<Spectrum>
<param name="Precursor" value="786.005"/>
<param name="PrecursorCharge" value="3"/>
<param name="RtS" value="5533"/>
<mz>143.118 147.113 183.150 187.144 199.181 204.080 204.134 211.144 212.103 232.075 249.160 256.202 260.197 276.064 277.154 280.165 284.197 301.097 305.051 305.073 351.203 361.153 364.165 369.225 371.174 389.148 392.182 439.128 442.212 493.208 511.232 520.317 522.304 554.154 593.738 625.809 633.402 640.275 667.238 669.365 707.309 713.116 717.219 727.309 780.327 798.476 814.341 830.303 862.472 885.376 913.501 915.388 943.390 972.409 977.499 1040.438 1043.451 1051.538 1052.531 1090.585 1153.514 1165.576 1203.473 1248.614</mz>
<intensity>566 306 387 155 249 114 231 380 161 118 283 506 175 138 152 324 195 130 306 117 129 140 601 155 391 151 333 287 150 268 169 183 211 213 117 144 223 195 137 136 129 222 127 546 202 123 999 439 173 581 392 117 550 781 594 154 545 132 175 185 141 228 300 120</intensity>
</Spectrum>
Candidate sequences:
1. LYDYC[Carbamidomethyl]DIPLC[Carbamidomethyl]ASASSFEC[Carbamidomethyl]GK - near certain, 99%
PTMs: carbamidomethylation on C5, carbamidomethylation on C10 and carbamidomethylation on C18
Formula: C101H150N24O35S3
Share of listed intensity explained: 59%
Bond coverage: 16 of 19
From protein: Plasminogen (Plg, P20918)
Location: 551-570
Species: Mus musculus
Stretches of unproven order: L1-Y2, Y4-D6
Peak assignments:
* 814.34 = y7
* 972.41 = y9
* 364.17 = y3
* 885.38 = y8
* 943.39 = b7
* 727.31 = y6
* 1043.45 = y10
* 830.30 = b6
* 371.17 = PLC[Carbamidomethyl] internal
* 183.15 = IP-CO internal
* 211.14 = IP internal
* 392.18 = b3
* 147.11 = y1
* 1203.47 = y11
* 439.13 = DYC[Carbamidomethyl] internal
* 249.16 = a2
* 493.21 = y4
* 204.13 = y2
* 554.15 = DYC[Carbamidomethyl]D internal
* 780.33 = prec-NH3 3+
* 640.28 = y5
* 1040.44 = b8
* 277.15 = b2
* 389.15 = C[Carbamidomethyl]DI internal
* 442.21 = PLC[Carbamidomethyl]A internal
* 1153.51 = b9
* 276.06 = C[Carbamidomethyl]D internal
* 707.31 = y13 2+
* 232.08 = C[Carbamidomethyl]A internal
* 915.39 = a7
* 204.08 = C[Carbamidomethyl]A-CO internal

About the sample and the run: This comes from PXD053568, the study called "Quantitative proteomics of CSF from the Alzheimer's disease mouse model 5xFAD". The sample was prepared from Mus musculus. The study tests how amyloid pathology in the 5xFAD Alzheimer's disease mouse model changes the cerebrospinal fluid proteome, using an improved CSF collection method. CSF from 7-month-old 5xFAD mice and wild-type littermates (n = 5 each) was analysed by label-free LC-MS/MS with both data-dependent and data-independent acquisition. Recorded for this sample: material: cerebrospinal fluid. Proteolysis was carried out with trypsin. Precursors were fragmented using HCD; instrument: Q Exactive HF.